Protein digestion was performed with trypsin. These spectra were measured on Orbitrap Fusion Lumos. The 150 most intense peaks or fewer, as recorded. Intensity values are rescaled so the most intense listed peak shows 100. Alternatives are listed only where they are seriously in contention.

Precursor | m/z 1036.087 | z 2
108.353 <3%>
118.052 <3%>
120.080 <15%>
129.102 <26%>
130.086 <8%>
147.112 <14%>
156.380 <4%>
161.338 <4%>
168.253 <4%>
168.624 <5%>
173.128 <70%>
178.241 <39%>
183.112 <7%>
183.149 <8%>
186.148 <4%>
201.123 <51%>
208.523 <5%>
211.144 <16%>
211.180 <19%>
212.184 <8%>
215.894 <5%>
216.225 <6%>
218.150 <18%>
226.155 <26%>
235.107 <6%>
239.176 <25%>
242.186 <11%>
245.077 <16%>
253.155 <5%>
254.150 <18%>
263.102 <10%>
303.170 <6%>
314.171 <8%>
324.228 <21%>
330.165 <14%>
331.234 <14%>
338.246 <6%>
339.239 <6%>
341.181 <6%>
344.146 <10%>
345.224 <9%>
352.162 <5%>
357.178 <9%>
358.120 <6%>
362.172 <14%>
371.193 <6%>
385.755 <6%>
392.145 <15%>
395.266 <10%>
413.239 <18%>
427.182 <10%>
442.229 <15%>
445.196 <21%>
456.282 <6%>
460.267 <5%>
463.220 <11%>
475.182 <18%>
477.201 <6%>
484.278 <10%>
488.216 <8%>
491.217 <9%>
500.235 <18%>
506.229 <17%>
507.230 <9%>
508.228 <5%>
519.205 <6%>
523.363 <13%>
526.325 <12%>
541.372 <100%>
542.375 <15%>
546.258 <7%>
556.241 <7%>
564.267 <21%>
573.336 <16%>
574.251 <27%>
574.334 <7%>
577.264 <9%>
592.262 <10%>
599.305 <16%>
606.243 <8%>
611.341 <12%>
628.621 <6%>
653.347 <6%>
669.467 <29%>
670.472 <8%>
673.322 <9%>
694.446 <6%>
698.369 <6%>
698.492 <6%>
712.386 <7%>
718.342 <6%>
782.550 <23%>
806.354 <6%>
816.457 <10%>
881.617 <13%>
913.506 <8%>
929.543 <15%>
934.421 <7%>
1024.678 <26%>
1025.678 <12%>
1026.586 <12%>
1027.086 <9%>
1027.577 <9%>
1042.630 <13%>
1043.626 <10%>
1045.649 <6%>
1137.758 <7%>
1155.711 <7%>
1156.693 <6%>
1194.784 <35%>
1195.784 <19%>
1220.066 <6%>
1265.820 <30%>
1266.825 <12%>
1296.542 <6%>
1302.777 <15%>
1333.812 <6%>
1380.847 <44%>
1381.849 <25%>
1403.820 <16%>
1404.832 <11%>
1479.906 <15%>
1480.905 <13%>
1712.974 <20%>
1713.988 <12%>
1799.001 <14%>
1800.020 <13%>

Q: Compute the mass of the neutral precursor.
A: 2070.159 Da, which is the difference m/z − 1.00728 multiplied by 2.

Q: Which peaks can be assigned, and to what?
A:
147.11,y1
218.15,y2
331.23,y3
541.37,y5
669.47,y6
782.55,y7
881.62,y8
1024.68,y9
1137.76,y10
1194.78,y11
1265.82,y12
1380.85,y13
1479.91,y14
201.12,b2
330.17,b3
445.20,b4
592.26,b5
806.35,b7
934.42,b9
129.10,y1-H2O
130.09,y1-NH3
183.11,b2-H2O
427.18,b4-H2O
574.25,b5-H2O
673.32,b6-H2O
173.13,a2
564.27,a5
183.15,int. PI-CO
211.14,int. PI
226.16,int. KP
235.11,int. DF-CO
242.19,int. LK
245.08,int. ED
263.10,int. DF
314.17,int. GIE(+14.02)
324.23,int. PII
339.24,int. LKP
344.15,int. VED
357.18,int. DAGI
362.17,int. DFV
392.15,int. EDF
395.27,int. PIIA
413.24,int. GIE(+14.02)V
477.20,int. DFVD
491.22,int. VEDF
120.08,imm F
542.38,y5 13C
670.47,y6 13C
1025.68,y9 13C
1195.78,y11 13C
1266.83,y12 13C
1381.85,y13 13C
1480.91,y14 13C

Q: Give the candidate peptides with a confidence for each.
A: TVEDFVDAGIE(+14.02)VLKPIIAK (confidence 90%)